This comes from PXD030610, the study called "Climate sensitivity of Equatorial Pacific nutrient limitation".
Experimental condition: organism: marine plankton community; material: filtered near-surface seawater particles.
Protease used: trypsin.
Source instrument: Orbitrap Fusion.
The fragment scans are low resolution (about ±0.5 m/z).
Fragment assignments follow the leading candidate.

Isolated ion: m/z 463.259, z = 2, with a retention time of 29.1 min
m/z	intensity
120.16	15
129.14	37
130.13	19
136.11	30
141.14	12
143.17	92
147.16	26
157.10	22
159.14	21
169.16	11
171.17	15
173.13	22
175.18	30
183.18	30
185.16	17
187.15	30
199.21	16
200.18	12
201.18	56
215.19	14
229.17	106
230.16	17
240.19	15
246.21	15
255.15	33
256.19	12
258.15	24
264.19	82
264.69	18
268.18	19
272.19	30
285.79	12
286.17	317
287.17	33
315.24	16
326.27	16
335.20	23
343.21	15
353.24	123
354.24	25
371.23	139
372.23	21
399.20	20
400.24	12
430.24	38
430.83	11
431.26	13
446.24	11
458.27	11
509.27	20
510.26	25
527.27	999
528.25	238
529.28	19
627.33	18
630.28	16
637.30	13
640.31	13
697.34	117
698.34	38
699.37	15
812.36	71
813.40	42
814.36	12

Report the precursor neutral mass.
Taking the proton mass 1.00728 off the m/z and then multiplying by 2 gives 924.503 Da.

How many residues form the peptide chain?
Residue count: 9.

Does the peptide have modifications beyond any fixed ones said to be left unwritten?
No, none to report.

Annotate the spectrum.
| m/z | ion |
|---|---|
| 175.18 | y1 |
| 272.19 | y2 |
| 430.24 | y4 |
| 527.27 | y5 |
| 264.19 | y5^2 |
| 697.34 | y7 |
| 812.36 | y8 |
| 229.17 | b2 |
| 286.17 | b3 |
| 399.20 | b4 |
| 157.10 | y1-H2O |
| 510.26 | y5-NH3 |
| 201.18 | a2 |
| 258.15 | a3 |
| 371.23 | a4 |
| 528.25 | y5 13C |
| 698.34 | y7 13C |
| 813.40 | y8 13C |

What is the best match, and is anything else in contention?
LDGIPSAPR, probability 0.99

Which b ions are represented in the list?
b2, b3 and b4.

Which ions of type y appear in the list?
y1, y2, y4, y5, y7 and y8.

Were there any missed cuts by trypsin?
Zero missed sites.

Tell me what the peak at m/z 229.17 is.
m/z 229.17 = b2; the first 2 residues (LD), charge 1+.